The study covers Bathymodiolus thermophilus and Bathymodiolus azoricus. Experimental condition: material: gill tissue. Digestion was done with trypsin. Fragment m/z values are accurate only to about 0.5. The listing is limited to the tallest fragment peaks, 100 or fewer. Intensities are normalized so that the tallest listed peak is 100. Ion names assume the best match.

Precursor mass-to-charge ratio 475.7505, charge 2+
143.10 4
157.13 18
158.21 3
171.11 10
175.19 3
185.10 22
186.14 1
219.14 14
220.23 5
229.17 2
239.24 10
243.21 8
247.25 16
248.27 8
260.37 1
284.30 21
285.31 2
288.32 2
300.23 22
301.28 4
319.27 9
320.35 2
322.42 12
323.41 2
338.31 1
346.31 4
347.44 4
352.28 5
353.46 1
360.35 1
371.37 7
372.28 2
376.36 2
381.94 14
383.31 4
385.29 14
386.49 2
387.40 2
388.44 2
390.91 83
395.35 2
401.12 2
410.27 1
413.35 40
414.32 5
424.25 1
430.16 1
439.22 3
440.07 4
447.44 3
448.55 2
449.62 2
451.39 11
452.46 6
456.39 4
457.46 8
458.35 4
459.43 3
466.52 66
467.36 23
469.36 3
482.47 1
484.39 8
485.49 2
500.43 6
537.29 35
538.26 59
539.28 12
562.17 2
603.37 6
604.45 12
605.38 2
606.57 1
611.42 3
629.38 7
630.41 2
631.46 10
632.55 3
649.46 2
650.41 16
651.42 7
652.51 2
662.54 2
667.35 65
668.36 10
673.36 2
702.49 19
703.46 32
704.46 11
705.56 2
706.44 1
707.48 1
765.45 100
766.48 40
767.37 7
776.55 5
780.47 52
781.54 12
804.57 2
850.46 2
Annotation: [(143.10, "a2"), (157.13, "y1-H2O"), (171.11, "b2"), (175.19, "y1"), (284.30, "b3"), (381.94, "y6-H2O++"), (385.29, "a4"), (390.91, "y6++"), (413.35, "b4"), (414.32, "b4 iso1"), (451.39, "y3"), (466.52, "precursor-H2O++"), (500.43, "b5"), (538.26, "y4"), (539.28, "y4 iso1"), (611.42, "b6-H2O"), (629.38, "b6"), (630.41, "b6 iso1"), (650.41, "y5-NH3"), (651.42, "y5-NH3 iso1"), (667.35, "y5"), (668.36, "y5 iso1"), (776.55, "b7"), (780.47, "y6"), (781.54, "y6 iso1")]
Best match: GLLESEFR - 99%
Formula: C42H67N11O14 | Theoretical neutral mass: 949.4869 Da | Error: -0.5 ppm | Explained intensity: 49% | Backbone bonds with an ion: 6 of 7 | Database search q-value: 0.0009 | Observed mass: 949.486 Da | Order not shown by the fragments: G1-L2